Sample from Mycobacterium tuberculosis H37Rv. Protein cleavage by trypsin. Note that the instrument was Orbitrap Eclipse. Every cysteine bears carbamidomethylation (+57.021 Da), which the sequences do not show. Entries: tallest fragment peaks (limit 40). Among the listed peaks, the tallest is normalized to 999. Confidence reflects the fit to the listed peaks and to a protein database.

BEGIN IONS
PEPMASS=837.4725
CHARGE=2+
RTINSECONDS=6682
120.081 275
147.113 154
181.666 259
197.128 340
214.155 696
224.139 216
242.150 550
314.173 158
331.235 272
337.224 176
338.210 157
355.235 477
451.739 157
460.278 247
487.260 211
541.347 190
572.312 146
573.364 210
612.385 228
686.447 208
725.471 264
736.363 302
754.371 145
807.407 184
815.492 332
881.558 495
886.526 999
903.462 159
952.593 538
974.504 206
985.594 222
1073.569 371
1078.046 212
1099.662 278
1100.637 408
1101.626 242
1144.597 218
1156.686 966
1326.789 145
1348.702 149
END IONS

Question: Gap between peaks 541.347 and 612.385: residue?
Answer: It works out to 71.038, which fits alanine (A) (residue mass 71.037).

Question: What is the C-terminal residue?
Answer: R = arginine.

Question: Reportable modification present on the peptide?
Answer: Nope.

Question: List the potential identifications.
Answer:
1. FAEGLGFAGVLAGPLVR, 0.99

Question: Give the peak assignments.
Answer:
  120.081 immonium F
  541.347 y5
  612.385 y6
  725.471 y7
  881.558 y9
  952.593 y10
  1099.662 y11
  1156.686 y12
  1326.789 y14
Probably mixed in: QLLPTEHTAVATM[Oxidation]DVAELIEAIK [z=3] - y1 147.113, b2 242.150, y3 331.235, b3 355.235, y4 460.278, y5 573.364, y6 686.447, y7 815.492, y8 886.526, y9 985.594, y12 1348.702